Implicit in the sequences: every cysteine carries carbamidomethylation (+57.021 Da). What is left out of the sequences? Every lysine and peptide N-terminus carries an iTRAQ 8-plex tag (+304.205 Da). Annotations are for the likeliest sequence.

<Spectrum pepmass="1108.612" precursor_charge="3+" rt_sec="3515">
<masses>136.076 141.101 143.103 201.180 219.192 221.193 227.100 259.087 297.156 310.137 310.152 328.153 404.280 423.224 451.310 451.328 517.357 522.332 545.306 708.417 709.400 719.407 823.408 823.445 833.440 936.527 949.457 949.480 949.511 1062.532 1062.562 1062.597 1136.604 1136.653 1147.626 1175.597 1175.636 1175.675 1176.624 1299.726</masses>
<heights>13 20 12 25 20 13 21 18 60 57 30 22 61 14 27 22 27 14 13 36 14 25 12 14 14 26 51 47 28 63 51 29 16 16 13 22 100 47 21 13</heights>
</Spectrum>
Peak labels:
m/z 1175.636: b8
m/z 404.280: b1
m/z 297.156: int PAQ
m/z 1062.562: b7
m/z 949.480: b6
m/z 708.417: y4
m/z 451.310: y1
m/z 517.357: b2
m/z 936.527: y6
m/z 1136.653: y8
m/z 823.445: y5
m/z 136.076: imm. Y
m/z 1299.726: y9
Sequence: VISDDDLIPETIPAQLYSIIDGEAK
Match confidence: strong, 90%
Modifications: only the fixed ones
Calculated mass: 3322.8009 Da
Bonds covered: 11 of 24
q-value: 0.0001
Measured neutral mass: 3322.814 Da
Stretches of unproven order: S3-D6, P9-L16, S18-I19, G22-A24

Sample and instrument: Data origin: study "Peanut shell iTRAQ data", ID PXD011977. Taxonomy: Arachis hypogaea. Experimental condition: run type: fraction series; material: shell; extract: high-pH reversed-phase peptide fraction; itraq channels: mixed treatment conditions. The enzyme used for digestion was trypsin. Spectrometer: TripleTOF 5600.